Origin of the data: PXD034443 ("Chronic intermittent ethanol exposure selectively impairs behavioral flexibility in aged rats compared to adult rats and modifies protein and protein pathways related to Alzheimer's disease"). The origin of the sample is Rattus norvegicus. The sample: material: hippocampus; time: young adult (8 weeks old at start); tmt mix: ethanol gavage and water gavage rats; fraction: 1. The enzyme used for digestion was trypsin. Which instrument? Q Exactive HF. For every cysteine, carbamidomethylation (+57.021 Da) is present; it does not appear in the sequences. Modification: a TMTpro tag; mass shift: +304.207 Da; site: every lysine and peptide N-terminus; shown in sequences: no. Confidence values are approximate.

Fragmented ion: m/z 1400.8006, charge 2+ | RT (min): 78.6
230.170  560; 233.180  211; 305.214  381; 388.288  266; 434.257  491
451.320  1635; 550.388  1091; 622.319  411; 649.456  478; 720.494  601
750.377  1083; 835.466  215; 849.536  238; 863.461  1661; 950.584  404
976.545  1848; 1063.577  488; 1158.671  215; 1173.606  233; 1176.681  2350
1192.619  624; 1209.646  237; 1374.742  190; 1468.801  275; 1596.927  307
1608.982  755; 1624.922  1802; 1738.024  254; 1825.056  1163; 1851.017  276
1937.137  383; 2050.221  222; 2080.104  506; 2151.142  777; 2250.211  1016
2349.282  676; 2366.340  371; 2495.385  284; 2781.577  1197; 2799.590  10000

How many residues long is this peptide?
The peptide is 17 residues long.

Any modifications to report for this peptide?
No modification to report.

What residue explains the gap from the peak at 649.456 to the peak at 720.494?
Difference 71.038, in line with alanine (A) (residue mass 71.037).

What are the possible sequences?
EGMQLISEKPETEAVVK (99%)

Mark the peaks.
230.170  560 unknown; 233.180  211 unknown; 305.214  381 intact tag; 388.288  266 unknown; 434.257  491 b1+
451.320  1635 y1+; 550.388  1091 y2+; 622.319  411 b3+; 649.456  478 y3+; 720.494  601 y4+
750.377  1083 b4+; 835.466  215 a5+; 849.536  238 y5+; 863.461  1661 b5+; 950.584  404 y6+
976.545  1848 b6+; 1063.577  488 b7+; 1158.671  215 y8-H2O+; 1173.606  233 unknown; 1176.681  2350 y8+
1192.619  624 b8+; 1209.646  237 unknown; 1374.742  190 unknown; 1468.801  275 unknown; 1596.927  307 a9+
1608.982  755 y9+; 1624.922  1802 b9+; 1738.024  254 y10+; 1825.056  1163 y11+; 1851.017  276 b11+
1937.137  383 unknown; 2050.221  222 unknown; 2080.104  506 unknown; 2151.142  777 unknown; 2250.211  1016 unknown
2349.282  676 unknown; 2366.340  371 unknown; 2495.385  284 unknown; 2781.577  1197 unknown; 2799.590  10000 unknown